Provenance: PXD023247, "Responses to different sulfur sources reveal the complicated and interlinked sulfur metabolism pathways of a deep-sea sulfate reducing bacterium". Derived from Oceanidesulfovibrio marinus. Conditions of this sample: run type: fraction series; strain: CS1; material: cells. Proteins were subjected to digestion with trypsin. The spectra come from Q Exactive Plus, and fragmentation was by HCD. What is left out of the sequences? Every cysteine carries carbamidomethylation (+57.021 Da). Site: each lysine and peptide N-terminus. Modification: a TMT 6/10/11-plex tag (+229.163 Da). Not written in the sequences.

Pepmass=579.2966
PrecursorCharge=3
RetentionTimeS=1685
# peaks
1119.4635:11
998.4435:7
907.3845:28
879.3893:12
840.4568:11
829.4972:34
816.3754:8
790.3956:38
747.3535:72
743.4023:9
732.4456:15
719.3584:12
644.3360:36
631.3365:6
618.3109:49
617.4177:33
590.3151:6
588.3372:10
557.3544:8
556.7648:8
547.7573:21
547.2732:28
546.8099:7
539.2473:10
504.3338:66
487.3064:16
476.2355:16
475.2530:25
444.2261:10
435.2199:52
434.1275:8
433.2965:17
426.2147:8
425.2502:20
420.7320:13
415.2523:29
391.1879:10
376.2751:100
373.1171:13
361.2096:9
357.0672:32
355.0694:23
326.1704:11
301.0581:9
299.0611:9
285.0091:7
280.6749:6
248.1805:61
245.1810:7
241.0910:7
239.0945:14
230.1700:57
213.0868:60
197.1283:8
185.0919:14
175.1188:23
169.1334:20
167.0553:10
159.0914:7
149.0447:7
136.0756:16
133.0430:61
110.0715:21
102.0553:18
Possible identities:
  MDAAECPDLQK [almost certain, 99%]
PTMs: only the fixed ones | Theoretical neutral mass: 1734.8686 Da | Precursor mass error: -0.4 ppm | Bonds covered: 10 of 10 | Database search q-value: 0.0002 | Protein's organism: Oceanidesulfovibrio marinus | Observed mass: 1734.868 Da | Residues the ladder does not order: none
Peak annotations: immonium E at 102.0553, immonium C(cam) at 133.0430, intact tag at 230.1700, PDL internal at 326.1704, b1+ at 361.2096, CPD internal at 373.1171, y1+ at 376.2751, y5++ at 415.2523, b2+ at 476.2355, y2-NH3+ at 487.3064, y2+ at 504.3338, b3+ at 547.2732, a4+ at 590.3151, y3+ at 617.4177, b4+ at 618.3109, a5+ at 719.3584, y4+ at 732.4456, b5+ at 747.3535, y5+ at 829.4972, a6+ at 879.3893, b6+ at 907.3845, b8+ at 1119.4635